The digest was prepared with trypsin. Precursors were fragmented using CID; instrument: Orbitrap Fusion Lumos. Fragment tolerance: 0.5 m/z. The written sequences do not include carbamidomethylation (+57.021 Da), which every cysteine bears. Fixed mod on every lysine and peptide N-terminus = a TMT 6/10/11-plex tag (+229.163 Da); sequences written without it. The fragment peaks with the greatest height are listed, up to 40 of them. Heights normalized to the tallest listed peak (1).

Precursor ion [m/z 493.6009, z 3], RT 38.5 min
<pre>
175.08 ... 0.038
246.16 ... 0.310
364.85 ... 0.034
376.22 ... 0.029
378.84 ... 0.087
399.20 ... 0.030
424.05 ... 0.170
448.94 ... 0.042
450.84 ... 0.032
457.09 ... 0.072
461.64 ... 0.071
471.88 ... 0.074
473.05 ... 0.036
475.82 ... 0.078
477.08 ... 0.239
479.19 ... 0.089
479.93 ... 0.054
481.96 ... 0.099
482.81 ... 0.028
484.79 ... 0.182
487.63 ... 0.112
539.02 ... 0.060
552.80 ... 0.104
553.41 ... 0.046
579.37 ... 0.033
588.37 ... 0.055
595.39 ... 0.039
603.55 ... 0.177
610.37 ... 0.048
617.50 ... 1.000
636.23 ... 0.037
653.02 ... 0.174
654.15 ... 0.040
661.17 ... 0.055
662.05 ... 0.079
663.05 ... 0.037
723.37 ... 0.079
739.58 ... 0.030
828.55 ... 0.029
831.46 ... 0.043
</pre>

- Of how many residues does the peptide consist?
  It has 11 residues.

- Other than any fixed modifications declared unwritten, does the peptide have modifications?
  No reportable modification.

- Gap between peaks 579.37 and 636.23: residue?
  Gap 56.86: glycine (G), residue mass 57.02.

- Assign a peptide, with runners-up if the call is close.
  RQLESGGFEAR 99%

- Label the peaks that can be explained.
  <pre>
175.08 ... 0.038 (y_1)
246.16 ... 0.310 (y_2)
364.85 ... 0.034 (?)
376.22 ... 0.029 (?)
378.84 ... 0.087 (b_4^2+)
399.20 ... 0.030 (?)
424.05 ... 0.170 (?)
448.94 ... 0.042 (?)
450.84 ... 0.032 (b_6^2+)
457.09 ... 0.072 (?)
461.64 ... 0.071 (?)
471.88 ... 0.074 (?)
473.05 ... 0.036 (?)
475.82 ... 0.078 (?)
477.08 ... 0.239 (?)
479.19 ... 0.089 (b_7^2+)
479.93 ... 0.054 (?)
481.96 ... 0.099 (?)
482.81 ... 0.028 (?)
484.79 ... 0.182 (?)
487.63 ... 0.112 (precursor-H2O^3+)
539.02 ... 0.060 (?)
552.80 ... 0.104 (b_8^2+)
553.41 ... 0.046 (?)
579.37 ... 0.033 (y_5)
588.37 ... 0.055 (?)
595.39 ... 0.039 (?)
603.55 ... 0.177 (?)
610.37 ... 0.048 (b_3-NH3)
617.50 ... 1.000 (b_9^2+)
636.23 ... 0.037 (y_6)
653.02 ... 0.174 (b_10^2+)
654.15 ... 0.040 (?)
661.17 ... 0.055 (?)
662.05 ... 0.079 (?)
663.05 ... 0.037 (?)
723.37 ... 0.079 (y_7)
739.58 ... 0.030 (?)
828.55 ... 0.029 (?)
831.46 ... 0.043 (?)
</pre>

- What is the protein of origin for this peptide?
  Exocyst complex component 8 (Exoc8, Q6PGF7), residues 11 to 21.

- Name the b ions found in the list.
  b4, b6, b7, b8, b9 and b10.